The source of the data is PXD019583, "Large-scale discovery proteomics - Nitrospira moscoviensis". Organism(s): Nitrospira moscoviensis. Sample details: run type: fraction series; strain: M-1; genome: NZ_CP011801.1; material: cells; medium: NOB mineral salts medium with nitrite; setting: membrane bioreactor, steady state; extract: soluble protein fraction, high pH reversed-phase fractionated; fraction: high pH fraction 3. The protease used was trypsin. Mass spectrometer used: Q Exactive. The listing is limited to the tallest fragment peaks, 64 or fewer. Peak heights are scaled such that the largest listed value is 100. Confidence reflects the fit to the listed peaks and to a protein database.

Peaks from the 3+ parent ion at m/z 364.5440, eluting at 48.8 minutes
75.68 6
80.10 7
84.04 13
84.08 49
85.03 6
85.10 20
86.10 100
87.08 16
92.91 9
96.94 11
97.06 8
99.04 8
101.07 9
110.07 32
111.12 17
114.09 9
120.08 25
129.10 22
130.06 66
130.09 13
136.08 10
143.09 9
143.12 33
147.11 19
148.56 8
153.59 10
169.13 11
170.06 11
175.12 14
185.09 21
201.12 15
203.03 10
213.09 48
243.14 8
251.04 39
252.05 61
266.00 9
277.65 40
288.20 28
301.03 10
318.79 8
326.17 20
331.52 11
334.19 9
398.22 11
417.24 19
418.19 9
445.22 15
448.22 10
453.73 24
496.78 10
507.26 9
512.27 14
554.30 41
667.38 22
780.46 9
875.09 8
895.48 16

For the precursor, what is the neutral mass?
1090.610 Da, calculated as (m/z − 1.00728) × 3.

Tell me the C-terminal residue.
Arginine (R)

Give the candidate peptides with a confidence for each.
VPDIIHELR
Estimated probability: 99%

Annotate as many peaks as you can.
86.10 = imm(L/I) | 554.30 = y4 | 277.65 = y4++ | 110.07 = imm(H) | 288.20 = y2 | 667.38 = y5 | 326.17 = int PDI | 417.24 = y3 | 895.48 = y7 | 175.12 = y1 | 84.04 = imm(E-H2O) | 169.13 = a2 | 331.52 = y8+++ | 496.78 = y8++ | 780.46 = y6 | 334.19 = y5++